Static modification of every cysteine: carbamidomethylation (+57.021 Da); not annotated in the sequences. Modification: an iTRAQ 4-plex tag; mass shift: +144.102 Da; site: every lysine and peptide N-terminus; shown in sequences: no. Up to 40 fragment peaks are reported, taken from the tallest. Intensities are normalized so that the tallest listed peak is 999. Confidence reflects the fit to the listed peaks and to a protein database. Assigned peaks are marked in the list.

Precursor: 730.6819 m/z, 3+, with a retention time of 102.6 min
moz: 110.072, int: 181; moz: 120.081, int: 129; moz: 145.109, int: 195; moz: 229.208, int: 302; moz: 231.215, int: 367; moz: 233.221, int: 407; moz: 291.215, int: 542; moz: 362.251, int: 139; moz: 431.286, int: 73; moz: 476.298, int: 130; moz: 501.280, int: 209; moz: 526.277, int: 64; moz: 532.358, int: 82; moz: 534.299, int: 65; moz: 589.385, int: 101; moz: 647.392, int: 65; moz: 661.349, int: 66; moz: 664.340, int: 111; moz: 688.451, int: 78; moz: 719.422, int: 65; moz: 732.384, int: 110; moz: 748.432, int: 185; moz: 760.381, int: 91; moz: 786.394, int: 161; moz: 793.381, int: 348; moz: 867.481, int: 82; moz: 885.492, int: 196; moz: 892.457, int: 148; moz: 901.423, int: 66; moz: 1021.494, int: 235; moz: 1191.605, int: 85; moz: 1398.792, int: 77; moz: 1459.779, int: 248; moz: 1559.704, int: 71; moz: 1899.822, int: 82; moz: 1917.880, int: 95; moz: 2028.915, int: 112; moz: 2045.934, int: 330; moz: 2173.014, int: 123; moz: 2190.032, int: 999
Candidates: no reliable match
Observed mass: 2189.024 Da

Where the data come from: Species: Neisseria gonorrhoeae. Sample details: material: cells; medium: GC agar; time: 20 h growth; extract: whole-cell lysate, tryptic peptides; itraq channels: reference strain ATCC 49226 (114) and three cephalosporin-resistant clinical isolates (115, 116, 117). Digestion was done with trypsin. Spectra were acquired on Q Exactive.